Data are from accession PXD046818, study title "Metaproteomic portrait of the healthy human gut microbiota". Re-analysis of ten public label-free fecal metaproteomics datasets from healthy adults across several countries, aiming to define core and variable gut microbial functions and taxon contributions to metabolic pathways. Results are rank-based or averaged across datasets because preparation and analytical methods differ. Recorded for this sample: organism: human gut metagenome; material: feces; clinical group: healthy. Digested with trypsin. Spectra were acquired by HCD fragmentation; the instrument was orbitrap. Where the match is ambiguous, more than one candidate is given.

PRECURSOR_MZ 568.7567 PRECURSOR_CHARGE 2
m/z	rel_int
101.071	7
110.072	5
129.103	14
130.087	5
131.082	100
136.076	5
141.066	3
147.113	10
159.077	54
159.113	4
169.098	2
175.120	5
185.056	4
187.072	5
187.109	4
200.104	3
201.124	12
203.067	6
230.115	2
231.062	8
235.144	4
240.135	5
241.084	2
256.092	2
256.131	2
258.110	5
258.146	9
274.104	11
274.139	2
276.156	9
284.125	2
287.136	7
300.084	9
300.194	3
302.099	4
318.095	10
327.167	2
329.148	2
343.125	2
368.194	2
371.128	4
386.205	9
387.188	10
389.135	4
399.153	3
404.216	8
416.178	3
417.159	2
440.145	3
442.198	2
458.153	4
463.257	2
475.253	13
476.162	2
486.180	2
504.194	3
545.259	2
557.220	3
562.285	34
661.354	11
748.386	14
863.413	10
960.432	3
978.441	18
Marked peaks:
  147.113 y_1+
  276.156 y_2+
  404.216 y_3+
  475.253 y_4+
  562.285 y_5+
  661.354 y_6+
  748.386 y_7+
  863.413 y_8+
  978.441 y_9+
  159.077 b_2+
  274.104 b_3+
  389.135 b_4+
  476.162 b_5+
  129.103 y_1-H2O+
  130.087 y_1-NH3+
  258.146 y_2-H2O+
  386.205 y_3-H2O+
  387.188 y_3-NH3+
  545.259 y_5-NH3+
  960.432 y_9-H2O+
  141.066 b_2-H2O+
  256.092 b_3-H2O+
  458.153 b_5-H2O+
  557.220 b_6-H2O+
  131.082 a_2+
  159.113 int. SV-CO
  169.098 int. SV-H2O
  185.056 int. DS-H2O
  187.072 int. AD
  187.109 int. SV
  200.104 int. AQ
  203.067 int. DS
  230.115 int. QE-CO
  231.062 int. DD
  256.131 int. SVS-H2O
  258.110 int. QE
  274.139 int. SVS
  287.136 int. SAQ
  300.084 int. DDS-H2O
  302.099 int. ADD
  318.095 int. DDS
  329.148 int. AQE
  416.178 int. SAQE
  101.071 imm(Q)
Proposed peptide: SADDSVSAQEK
Reliability: 99%
Elemental formula: C44H73N13O22
Monoisotopic mass: 1135.4993 Da
Error: -0.4 ppm
Share of listed intensity explained: 86%
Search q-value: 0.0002
Neutral mass: 1135.499 Da